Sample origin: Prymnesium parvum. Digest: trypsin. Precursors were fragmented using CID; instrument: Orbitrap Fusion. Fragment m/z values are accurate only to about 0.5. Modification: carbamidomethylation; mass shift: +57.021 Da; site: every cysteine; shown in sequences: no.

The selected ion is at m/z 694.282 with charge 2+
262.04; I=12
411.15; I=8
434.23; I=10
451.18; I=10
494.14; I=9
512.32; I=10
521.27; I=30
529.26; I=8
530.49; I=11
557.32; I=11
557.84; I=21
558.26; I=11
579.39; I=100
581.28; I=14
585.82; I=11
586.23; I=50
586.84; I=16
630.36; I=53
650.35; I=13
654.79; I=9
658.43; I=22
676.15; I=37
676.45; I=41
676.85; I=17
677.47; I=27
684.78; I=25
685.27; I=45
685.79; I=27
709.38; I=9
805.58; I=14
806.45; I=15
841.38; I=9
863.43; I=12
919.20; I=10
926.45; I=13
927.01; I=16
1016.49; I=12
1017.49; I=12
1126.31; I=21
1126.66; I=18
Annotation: {"b2+ or y2+": 262.04, "y4+": 521.27, "prec-H2O++": 685.27, "b10+ or y10+": 1126.31}
Hits:
1) TCGSCTTVCVDK	fairly high
Calculated mass: 1386.5578 Da
Explained intensity: 13%
Bond coverage: 1 of 11